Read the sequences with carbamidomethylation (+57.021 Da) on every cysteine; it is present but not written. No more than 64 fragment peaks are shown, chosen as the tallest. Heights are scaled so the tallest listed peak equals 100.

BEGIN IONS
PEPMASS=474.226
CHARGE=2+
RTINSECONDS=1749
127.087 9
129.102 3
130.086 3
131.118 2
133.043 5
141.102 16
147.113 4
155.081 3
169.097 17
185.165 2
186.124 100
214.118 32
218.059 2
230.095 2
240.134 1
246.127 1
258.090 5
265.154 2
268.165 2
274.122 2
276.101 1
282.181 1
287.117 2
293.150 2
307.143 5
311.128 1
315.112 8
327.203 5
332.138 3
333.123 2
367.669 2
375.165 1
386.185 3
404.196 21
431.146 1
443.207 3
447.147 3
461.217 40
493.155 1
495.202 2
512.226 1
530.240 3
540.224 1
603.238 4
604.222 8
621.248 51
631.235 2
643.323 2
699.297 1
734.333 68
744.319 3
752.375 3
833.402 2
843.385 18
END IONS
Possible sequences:
1. NVICGPCK: 0.99
Modified residues: only the fixed ones
Calculated monoisotopic mass: 946.4365 Da
Matched intensity: 80%
Species: Trichoplusia ni
Measured neutral mass: 946.437 Da
Order not fixed by the main ion series: none
Marked peaks:
127.087  internal-GP-CO
129.102  y1-H2O
130.086  y1-NH3
133.043  immonium C(cam)
147.113  y1
155.081  internal-GP
186.124  a2
214.118  b2
218.059  internal-CG
230.095  internal-PC-CO
246.127  internal-IC-CO
258.090  internal-PC
274.122  internal-IC
307.143  y2
311.128  y5++
315.112  internal-CGP
327.203  b3
367.669  y6++
386.185  y3-H2O
404.196  y3
443.207  y4-H2O
461.217  y4
604.222  y5-NH3
621.248  y5
734.333  y6
833.402  y7

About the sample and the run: Sampled organism(s): Trichoplusia ni. Conditions of this sample: strain: High Five cells; material: purified recombinant human UBR4/KCMF1/CALM1 complex with copurified insect proteins; extract: HisTrap affinity and size-exclusion purification. Digestion enzyme: trypsin. The fragmentation method was HCD, and the measurements were made on Orbitrap Exploris 480.